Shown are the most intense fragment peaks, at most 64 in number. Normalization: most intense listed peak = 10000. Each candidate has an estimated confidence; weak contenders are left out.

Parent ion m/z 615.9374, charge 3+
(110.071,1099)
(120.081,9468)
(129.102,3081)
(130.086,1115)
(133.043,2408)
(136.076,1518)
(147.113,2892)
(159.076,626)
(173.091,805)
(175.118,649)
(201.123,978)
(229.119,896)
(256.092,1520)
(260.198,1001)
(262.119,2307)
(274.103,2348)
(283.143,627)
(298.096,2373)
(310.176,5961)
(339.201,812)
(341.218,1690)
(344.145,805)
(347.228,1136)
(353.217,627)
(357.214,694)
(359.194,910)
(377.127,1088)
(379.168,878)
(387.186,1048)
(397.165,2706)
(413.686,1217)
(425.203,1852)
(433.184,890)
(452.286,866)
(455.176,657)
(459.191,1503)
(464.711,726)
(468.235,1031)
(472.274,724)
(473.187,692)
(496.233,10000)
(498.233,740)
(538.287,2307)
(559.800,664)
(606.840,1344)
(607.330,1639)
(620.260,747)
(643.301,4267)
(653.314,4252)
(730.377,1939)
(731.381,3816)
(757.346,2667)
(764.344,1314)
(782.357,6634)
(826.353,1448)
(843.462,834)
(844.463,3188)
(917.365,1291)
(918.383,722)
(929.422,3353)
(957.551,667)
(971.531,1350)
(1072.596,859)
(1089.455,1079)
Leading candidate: HC(+57.02)VVFNC(+57.02)FEDLDYK - firm
Modifications: carbamidomethylation on C2 and carbamidomethylation on C7; Calculated mass: 1844.7862 Da; Error: +2.3 ppm; Explained intensity: 65%; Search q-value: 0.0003; Measured neutral mass: 1844.790 Da
Fragment assignments: {"110.071": "imm. H", "120.081": "imm. F", "129.102": "y1-H2O", "130.086": "y1-NH3", "133.043": "imm. C(cam)", "136.076": "imm. Y", "147.113": "y1", "201.123": "internal DL-CO", "229.119": "internal DL", "262.119": "internal FN", "298.096": "b2", "310.176": "y2", "344.145": "internal DLD", "397.165": "b3", "425.203": "y3", "459.191": "b7²⁺", "468.235": "a4", "473.187": "internal EDLD", "496.233": "b4", "538.287": "y4", "643.301": "b5", "653.314": "y5", "757.346": "b6", "764.344": "y6-H2O", "782.357": "y6", "929.422": "y7", "1089.455": "y8"}

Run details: Sample conditions: run type: standard; material: synthetic tryptic peptide pool. Instrument: Orbitrap Fusion ETD, HCD. Material: synthetic peptides.